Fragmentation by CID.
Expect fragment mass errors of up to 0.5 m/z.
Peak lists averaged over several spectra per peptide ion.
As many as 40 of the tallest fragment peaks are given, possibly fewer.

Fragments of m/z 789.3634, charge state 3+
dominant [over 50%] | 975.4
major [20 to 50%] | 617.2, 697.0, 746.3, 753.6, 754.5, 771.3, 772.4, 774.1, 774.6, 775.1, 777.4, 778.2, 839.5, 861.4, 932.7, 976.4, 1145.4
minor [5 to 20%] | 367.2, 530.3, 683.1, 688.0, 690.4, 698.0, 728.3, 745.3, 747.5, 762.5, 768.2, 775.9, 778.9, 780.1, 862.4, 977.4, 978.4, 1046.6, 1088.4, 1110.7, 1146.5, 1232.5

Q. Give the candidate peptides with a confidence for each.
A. FKLDWLGNC(cam)SGLNDESYGYK (confidence 0.99)

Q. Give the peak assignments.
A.
  367.2 y3 +GYK
  530.3 y4 +Y
  617.2 y5 +S
  746.3 y6 +E
  861.4 y7 +D
  975.4 y8 +N
  1088.4 y9 +L
  1145.4 y10 +G
  1232.5 y11 +S
  697.0 y12++ +C(cam)
  690.4 b5
  1110.7 b19++
  728.3 y6-H2O
  753.6 b13++ or y13++
  862.4 y7 isotope
  976.4 y8 isotope
  1146.5 y10 isotope

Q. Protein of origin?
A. Sodium/potassium-transporting ATPase subunit beta-1 (Atp1b1, P07340), residues 151 to 170.

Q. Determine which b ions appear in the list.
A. b5 and b19.